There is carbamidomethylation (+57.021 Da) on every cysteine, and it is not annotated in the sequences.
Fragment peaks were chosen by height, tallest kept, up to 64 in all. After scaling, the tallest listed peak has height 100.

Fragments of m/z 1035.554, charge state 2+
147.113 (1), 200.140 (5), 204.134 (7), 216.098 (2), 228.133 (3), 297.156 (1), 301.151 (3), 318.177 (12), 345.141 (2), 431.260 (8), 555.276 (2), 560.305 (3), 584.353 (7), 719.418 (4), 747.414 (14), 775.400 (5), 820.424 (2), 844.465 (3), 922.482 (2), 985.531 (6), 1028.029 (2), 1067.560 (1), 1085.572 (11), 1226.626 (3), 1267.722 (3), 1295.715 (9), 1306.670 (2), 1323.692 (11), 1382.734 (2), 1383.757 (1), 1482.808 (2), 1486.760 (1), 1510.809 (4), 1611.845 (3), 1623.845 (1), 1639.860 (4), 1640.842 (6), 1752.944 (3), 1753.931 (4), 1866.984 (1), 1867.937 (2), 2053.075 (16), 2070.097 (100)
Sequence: NISLRYPPGSPISQELNGK (99%)
PTMs: none
Chemical formula: C91H148N26O29
Calculated mass: 2069.0906 Da
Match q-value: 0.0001
Species: Nitrososphaera viennensis
Precursor neutral mass: 2069.093 Da
Order not shown by the fragments: N1-I2, S3-R5, P8-S10, P11-I12
Annotation: precursor at 2070.097, b6 at 747.414, y3 at 318.177, y13 at 1323.692, b10 at 1085.572, b12 at 1295.715, y4 at 431.260, b5 at 584.353, y2 at 204.134, y9 at 985.531, a2 at 200.140, y7 at 775.400, b15 at 1639.860, a6 at 719.418, b14 at 1510.809, a12 at 1267.722, b2 at 228.133, y3-NH3 at 301.151, y12 at 1226.626, b7 at 844.465, b16 at 1752.944, a15 at 1611.845, y5 at 560.305, y13-NH3 at 1306.670, b13 at 1382.734, internal SQ at 216.098, internal PISQE at 555.276, a14 at 1482.808, b15++ at 820.424, internal SQE at 345.141, y14 at 1486.760, b10-H2O at 1067.560, y1 at 147.113, b3-H2O at 297.156, b17 at 1866.984

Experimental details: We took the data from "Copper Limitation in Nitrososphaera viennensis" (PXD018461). The sample derives from Nitrososphaera viennensis EN76. Recorded for this sample: strain: EN76; material: cells; treatment: copper limitation (TETA chelator); time: 13 days; extract: TRIzol protein extract. The digestion used trypsin. The experiment used Q Exactive Plus as its mass spectrometer. Peaks come from MaxQuant's processed lists, in which most multiply charged fragments are given as 1+.